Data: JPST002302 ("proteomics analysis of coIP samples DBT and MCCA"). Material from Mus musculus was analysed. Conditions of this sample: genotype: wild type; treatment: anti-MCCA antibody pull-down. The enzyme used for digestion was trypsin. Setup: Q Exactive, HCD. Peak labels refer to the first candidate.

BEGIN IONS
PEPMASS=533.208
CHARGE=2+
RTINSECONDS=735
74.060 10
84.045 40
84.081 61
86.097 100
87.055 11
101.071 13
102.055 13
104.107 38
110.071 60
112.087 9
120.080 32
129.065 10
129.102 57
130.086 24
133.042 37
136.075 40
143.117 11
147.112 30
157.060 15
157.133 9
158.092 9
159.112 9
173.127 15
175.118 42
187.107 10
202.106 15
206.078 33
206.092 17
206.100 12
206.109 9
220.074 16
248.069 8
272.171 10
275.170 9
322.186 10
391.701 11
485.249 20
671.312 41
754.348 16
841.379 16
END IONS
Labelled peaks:
y1	175.118
y2	322.186
y3	485.249
y5	671.312
b2	248.069
y1-NH3	158.092
y6-CH4SO	754.348
y7-CH4SO	841.379
a1	133.042
a2	220.074
Imm-E-H2O	84.045
Imm-E	102.055
Imm-R-NH3	112.087
Imm-F	120.080
Imm-Y	136.075
Proposed peptides:
  C(+57.02)SM(+15.99)GEYFR 0.99
PTMs: carbamidomethylation on C1 and oxidation on M3; Chemical formula: C44H64N12O15S2; Bonds covered: 5 of 7; Protein match: ATP synthase F(1) complex subunit alpha, mitochondrial (Atp5f1a, Q03265); Location: 294-301; Specificity: one end was not made by the enzyme; Stretches of unproven order: C1-S2, G4-E5